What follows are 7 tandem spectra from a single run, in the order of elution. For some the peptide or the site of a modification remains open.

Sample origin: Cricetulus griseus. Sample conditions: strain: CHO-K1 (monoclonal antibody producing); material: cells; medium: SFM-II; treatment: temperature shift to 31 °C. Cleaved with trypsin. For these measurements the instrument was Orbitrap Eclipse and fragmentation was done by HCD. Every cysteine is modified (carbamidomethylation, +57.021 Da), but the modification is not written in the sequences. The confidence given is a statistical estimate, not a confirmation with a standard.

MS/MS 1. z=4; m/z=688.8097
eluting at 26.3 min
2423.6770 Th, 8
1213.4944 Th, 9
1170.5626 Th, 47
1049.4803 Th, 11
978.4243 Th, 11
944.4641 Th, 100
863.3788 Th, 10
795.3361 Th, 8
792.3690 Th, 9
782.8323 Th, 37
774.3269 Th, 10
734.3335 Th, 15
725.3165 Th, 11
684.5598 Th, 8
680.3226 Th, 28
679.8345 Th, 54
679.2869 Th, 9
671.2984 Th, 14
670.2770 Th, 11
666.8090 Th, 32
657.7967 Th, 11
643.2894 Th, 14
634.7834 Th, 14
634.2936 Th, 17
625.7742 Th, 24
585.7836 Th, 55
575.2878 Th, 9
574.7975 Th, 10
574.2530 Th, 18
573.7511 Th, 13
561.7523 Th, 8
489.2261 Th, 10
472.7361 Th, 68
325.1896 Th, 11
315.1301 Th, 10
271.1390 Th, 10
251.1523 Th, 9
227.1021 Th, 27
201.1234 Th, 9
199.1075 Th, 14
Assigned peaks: [(944.4641, "y8+"), (472.7361, "y8++"), (585.7836, "y10++"), (1170.5626, "y10+"), (782.8323, "b16-H2O++"), (227.1021, "internal PE"), (625.7742, "b13-H2O++"), (634.2936, "b7-NH3+"), (199.1075, "internal PE-CO"), (643.2894, "y11++"), (634.7834, "b13++"), (978.4243, "b10-NH3+"), (725.3165, "b15-H2O++"), (489.2261, "b10-H2O++"), (271.1390, "b3+"), (315.1301, "internal GEQ"), (684.5598, "prec-NH3++++")]
Call: QAAVGSHSQESGEQADPEPQEDEAKK
Estimated confidence: possible, 60%
Precursor neutral mass: 2751.210 Da

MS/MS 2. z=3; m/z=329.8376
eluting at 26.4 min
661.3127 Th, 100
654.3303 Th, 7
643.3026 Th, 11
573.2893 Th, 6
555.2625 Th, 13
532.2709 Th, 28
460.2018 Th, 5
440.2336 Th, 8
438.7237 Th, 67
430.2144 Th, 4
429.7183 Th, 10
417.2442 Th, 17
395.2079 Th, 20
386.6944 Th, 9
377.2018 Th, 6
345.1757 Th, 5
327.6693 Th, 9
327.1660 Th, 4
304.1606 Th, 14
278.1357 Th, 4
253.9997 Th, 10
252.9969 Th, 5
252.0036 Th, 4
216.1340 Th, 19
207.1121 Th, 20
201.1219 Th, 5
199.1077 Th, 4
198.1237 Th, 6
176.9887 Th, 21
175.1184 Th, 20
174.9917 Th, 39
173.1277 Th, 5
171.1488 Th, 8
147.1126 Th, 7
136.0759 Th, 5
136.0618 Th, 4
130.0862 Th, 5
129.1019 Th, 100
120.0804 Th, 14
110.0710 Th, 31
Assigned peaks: [(110.0710, "H immonium"), (207.1121, "a2+"), (175.1184, "y1+"), (120.0804, "F immonium"), (555.2625, "y4+"), (327.6693, "y5++"), (440.2336, "y3+"), (654.3303, "y5+"), (377.2018, "y6++"), (278.1357, "y4++")]
Call: SFVVDHQR
Estimated confidence: confident, 99%
Precursor mass error: -2.4 ppm
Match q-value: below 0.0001
Species: Cricetulus griseus
Precursor neutral mass: 986.491 Da

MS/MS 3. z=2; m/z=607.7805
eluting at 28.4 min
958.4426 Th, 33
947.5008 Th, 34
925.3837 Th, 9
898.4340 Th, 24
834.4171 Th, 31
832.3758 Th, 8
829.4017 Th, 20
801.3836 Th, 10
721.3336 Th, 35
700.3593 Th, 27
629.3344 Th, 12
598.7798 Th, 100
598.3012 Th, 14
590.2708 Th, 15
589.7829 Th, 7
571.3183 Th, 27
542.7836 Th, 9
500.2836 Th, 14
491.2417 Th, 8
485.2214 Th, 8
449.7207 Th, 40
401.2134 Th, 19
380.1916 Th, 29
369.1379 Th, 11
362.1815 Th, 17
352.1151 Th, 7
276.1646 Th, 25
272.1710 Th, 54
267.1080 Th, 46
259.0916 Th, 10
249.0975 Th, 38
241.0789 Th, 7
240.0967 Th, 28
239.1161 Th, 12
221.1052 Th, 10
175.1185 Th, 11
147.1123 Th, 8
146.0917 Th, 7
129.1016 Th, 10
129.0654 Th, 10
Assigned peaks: [(598.7798, "prec-H2O++"), (272.1710, "y2+"), (958.4426, "y8+"), (240.0967, "b2-NH3+"), (571.3183, "y5+"), (700.3593, "y6+"), (829.4017, "y7+"), (401.2134, "y3+"), (500.2836, "y4+"), (239.1161, "b2-H2O+"), (175.1185, "y1+"), (369.1379, "b3-NH3+"), (259.0916, "internal EE"), (925.3837, "b8-H2O+"), (241.0789, "internal EE-H2O")]
Call: QQEEEAVEPR
Estimated confidence: probable, 90%
Precursor mass error: -9.1 ppm
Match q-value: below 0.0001
Species: Cricetulus griseus
Precursor neutral mass: 1213.546 Da
Likely also present: EHLLGSTAEEK (2+, m/z 607.30): y1+ 147.1123, b2+ 267.1080, b3+ 380.1916, y7+ 721.3336, y8+ 834.4171, y9+ 947.5008

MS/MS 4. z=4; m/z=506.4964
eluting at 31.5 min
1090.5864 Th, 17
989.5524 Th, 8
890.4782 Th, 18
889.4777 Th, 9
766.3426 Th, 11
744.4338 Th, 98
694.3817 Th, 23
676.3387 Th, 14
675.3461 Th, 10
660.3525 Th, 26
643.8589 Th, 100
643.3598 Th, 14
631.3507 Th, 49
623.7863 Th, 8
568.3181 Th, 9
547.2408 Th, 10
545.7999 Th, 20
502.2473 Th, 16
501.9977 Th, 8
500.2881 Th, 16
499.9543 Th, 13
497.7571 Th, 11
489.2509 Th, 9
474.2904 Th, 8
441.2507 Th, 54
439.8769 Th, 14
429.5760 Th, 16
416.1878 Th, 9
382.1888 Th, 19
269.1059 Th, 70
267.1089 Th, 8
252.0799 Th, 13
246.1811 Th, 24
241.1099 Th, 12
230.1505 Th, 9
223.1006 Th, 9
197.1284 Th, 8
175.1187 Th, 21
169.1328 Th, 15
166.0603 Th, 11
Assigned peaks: [(660.3525, "y6+"), (246.1811, "y2+"), (502.2473, "y9++"), (766.3426, "b14-H2O++"), (501.9977, "prec-H2O++++"), (623.7863, "b11-H2O++"), (474.2904, "y4+"), (267.1089, "b2+")]
Call: EHSHSSLNKEDVGEVEVK
Estimated confidence: probable, 90%
Precursor mass error: -4.4 ppm
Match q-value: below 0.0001
Precursor neutral mass: 2021.956 Da

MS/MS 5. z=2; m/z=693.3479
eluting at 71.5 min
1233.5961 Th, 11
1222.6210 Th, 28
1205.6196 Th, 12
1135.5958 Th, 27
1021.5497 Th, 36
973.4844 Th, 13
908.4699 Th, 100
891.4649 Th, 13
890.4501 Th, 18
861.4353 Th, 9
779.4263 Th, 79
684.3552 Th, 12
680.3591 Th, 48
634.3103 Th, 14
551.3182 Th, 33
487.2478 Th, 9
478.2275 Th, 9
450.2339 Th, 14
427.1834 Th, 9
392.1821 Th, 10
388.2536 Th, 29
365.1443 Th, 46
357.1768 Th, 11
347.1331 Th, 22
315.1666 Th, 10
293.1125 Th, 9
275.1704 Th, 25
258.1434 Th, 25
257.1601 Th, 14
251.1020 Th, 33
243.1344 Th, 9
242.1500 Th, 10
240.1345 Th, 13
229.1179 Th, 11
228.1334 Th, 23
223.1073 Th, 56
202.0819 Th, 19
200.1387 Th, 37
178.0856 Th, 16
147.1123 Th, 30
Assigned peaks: [(908.4699, "y7+"), (779.4263, "y6+"), (223.1073, "a2+"), (680.3591, "y5+"), (365.1443, "b3+"), (200.1387, "internal NL-CO"), (1021.5497, "y8+"), (551.3182, "y4+"), (251.1020, "b2+"), (147.1123, "y1+"), (388.2536, "y3+"), (1222.6210, "y10+"), (1135.5958, "y9+"), (275.1704, "y2+"), (258.1434, "y2-NH3+"), (228.1334, "internal NL"), (347.1331, "b3-H2O+"), (202.0819, "internal SN"), (257.1601, "y2-H2O+"), (450.2339, "a4+"), (357.1768, "internal NLE"), (229.1179, "internal EV"), (392.1821, "internal VEY"), (315.1666, "internal SNL"), (242.1500, "internal LQ"), (478.2275, "b4+"), (293.1125, "internal EY"), (243.1344, "internal LE")]
Call: YSNLEVEYLQK
Estimated confidence: confident, 99%
Precursor mass error: -4.5 ppm
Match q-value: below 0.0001
Precursor neutral mass: 1384.681 Da

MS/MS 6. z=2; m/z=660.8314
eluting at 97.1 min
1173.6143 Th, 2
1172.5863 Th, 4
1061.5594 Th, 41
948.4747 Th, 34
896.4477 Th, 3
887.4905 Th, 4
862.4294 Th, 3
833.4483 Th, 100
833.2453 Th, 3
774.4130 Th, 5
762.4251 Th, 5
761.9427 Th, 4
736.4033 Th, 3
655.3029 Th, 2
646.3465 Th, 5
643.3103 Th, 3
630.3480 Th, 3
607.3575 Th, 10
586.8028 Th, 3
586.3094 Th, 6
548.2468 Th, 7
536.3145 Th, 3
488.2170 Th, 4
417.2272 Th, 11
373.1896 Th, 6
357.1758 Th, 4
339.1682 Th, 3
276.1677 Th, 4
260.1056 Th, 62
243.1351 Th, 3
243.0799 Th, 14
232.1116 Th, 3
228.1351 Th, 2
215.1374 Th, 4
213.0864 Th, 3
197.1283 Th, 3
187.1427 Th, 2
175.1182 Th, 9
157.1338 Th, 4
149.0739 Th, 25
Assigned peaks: [(833.4483, "y7+"), (260.1056, "b2+"), (1061.5594, "y9+"), (948.4747, "y8+"), (243.0799, "b2-NH3+"), (417.2272, "y7++"), (607.3575, "y5+"), (175.1182, "y1+"), (373.1896, "b3+"), (586.3094, "y10-H2O++"), (1172.5863, "y10-NH3+"), (215.1374, "internal IT"), (276.1677, "y2+"), (357.1758, "internal QID"), (488.2170, "b4+"), (197.1283, "internal IT-H2O"), (586.8028, "y10-NH3++"), (536.3145, "y4+"), (232.1116, "a2+"), (736.4033, "y6+"), (213.0864, "internal DP"), (187.1427, "internal IT-CO")]
Call: MQIDPEAFITR
Estimated confidence: confident, 99%
Precursor mass error: -4.6 ppm
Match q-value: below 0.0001
Precursor neutral mass: 1319.648 Da

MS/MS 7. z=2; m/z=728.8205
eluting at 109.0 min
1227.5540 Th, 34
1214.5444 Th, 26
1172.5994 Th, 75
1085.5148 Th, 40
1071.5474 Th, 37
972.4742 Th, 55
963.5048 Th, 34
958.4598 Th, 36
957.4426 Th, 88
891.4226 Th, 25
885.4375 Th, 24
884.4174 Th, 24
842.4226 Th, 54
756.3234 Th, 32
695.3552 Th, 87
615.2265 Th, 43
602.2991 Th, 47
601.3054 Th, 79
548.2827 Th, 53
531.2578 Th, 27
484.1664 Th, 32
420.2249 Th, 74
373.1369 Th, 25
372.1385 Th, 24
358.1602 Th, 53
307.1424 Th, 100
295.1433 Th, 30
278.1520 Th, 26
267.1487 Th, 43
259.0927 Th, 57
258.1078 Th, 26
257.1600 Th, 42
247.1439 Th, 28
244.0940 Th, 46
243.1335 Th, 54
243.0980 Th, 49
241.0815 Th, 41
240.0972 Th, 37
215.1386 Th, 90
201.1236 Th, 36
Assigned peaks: [(307.1424, "y2+"), (957.4426, "y7+"), (695.3552, "y5+"), (420.2249, "y3+"), (842.4226, "y6+"), (548.2827, "y4+"), (243.0980, "b2+"), (615.2265, "b5+"), (1085.5148, "y8+"), (531.2578, "y4-NH3+"), (1214.5444, "y9+"), (373.1369, "internal EQD"), (372.1385, "b3+")]
Call: [Acetyl]-AEEQDFFQLCK
Estimated confidence: confident, 99%
Precursor mass error: -5.2 ppm
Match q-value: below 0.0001
Precursor neutral mass: 1455.626 Da